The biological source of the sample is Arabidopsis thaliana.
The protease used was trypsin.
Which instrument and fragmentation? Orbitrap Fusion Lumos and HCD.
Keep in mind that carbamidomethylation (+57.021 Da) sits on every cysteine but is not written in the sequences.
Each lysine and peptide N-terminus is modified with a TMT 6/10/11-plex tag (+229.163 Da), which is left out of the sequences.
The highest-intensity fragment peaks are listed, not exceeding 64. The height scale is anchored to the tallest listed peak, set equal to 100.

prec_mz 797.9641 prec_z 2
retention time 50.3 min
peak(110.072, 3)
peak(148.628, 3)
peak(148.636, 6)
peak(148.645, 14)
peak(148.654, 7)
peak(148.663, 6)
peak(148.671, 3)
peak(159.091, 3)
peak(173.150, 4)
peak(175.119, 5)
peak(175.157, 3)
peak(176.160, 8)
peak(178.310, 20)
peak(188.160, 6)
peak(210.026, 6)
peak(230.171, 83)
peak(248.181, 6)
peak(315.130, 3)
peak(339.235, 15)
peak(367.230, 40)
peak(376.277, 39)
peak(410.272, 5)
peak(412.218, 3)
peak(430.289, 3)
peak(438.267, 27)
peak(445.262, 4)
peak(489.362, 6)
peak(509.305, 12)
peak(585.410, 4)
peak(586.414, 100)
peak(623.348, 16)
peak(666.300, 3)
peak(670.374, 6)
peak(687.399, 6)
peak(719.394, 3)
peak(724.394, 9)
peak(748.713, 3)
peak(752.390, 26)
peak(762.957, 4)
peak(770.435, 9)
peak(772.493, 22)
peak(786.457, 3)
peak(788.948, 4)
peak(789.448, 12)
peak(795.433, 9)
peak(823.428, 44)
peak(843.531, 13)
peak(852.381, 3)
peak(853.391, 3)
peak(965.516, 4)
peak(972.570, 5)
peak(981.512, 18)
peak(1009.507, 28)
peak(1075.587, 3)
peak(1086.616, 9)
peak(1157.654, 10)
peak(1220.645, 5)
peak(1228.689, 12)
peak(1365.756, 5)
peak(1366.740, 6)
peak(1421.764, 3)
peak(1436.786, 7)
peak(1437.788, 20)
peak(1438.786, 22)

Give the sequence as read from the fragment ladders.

A precursor at m/z 797.9641 with charge 2+ means a neutral mass of 1593.914 Da.

For the y series, read from the C-terminus and start from water plus a proton (19.018):
y1 376.277: +357.259 = K(+229.16)
y2 489.362: +113.085 = L/I
y3 586.414: +97.052 = P
y4 772.493: +186.079 = W
y5 843.531: +71.038 = A
y6 972.570: +129.039 = E
y7 1086.616: +114.046 = N
y8 1157.654: +71.038 = A
y9 1228.689: +71.035 = A
Subtract the last y ion from the whole peptide (MH+): 366.23 = H with the terminal +229.16

From the N-terminus, the b series, with one proton (1.007) as its origin:
b1 367.230: +366.223 = H with the terminal +229.16
b2 438.267: +71.037 = A
b3 509.305: +71.038 = A
b4 623.348: +114.043 = N
b5 752.390: +129.042 = E
b6 823.428: +71.038 = A
b7 1009.507: +186.079 = W
Subtract the last b ion from the whole peptide (MH+, less water): 567.40 = a gap that this step does not resolve

Sequence matched: HAANEAWPLK (theoretical mass 1593.903 Da). The ladders do not distinguish L from I.

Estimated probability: 99%
Fragment assignments: 586.414 is y_3; 230.171 is intact tag; 823.428 is b_6; 367.230 is b_1; 376.277 is y_1; 1009.507 is b_7; 438.267 is b_2; 752.390 is b_5; 772.493 is y_4; 981.512 is a_7; 623.348 is b_4; 339.235 is a_1; 843.531 is y_5; 509.305 is b_3; 1228.689 is y_9; 789.448 is precursor-NH3++; 1157.654 is y_8; 724.394 is a_5; 795.433 is a_6; 1086.616 is y_7; 489.362 is y_2; 410.272 is a_2; 972.570 is y_6; 110.072 is H immonium; 159.091 is W immonium; 315.130 is internal ANE; 412.218 is b_6++